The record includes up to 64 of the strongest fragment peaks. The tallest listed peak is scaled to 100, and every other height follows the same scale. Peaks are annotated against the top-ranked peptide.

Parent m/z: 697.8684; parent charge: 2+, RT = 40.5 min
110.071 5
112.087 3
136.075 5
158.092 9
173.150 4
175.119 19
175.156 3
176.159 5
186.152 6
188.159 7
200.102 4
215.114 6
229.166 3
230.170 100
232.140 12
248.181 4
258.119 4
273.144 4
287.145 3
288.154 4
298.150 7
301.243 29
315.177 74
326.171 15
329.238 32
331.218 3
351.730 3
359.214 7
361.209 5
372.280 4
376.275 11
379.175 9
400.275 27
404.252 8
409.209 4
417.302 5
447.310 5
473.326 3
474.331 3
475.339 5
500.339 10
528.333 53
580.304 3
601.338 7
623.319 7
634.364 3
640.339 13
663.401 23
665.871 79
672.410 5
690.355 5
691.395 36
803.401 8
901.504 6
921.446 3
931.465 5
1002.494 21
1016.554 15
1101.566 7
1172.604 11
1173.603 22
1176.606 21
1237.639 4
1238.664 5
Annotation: tag ion = 230.17; p-64^2+ = 665.87; y3-64 = 315.18; b3 = 528.33; b4 = 691.40; b1 = 329.24; a1 = 301.24; b2 = 400.28; a4 = 663.40; y9-64 = 1002.49; y1 = 175.12; b7 = 1016.55; int(PLD) = 326.17; y6-64 = 640.34; y2 = 232.14; a3 = 500.34; y3 = 379.18; y1-17 = 158.09; y7-64 = 803.40; y2-17 = 215.11; imm(Y) = 136.08; y8-64 = 931.47; a2 = 372.28; imm(R-17) = 112.09
Proposed peptides:
1. [+229.1629]-VAQYPLDM[+15.9949]GR 0.99
Modifications: a TMT 6/10/11-plex tag on the N-terminus and oxidation on M8 | Molecular formula: C58[13C]4H100N15[15N]O18S | Calculated monoisotopic mass: 1393.7227 Da | Error: -0.3 ppm | Share of listed intensity explained: 72% | Bonds covered: 7 of 9 | Cleavage: one end was not made by the enzyme | Residues the ladder does not order: P5-D7

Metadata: The study's record names Homo sapiens and Mus musculus. Experimental condition: method: TMT isobaric labelling, high pH reversed-phase fractionation, nanoLC-MS/MS DDA; fraction: fraction 11. Cleaved with trypsin. Fragmented using HCD.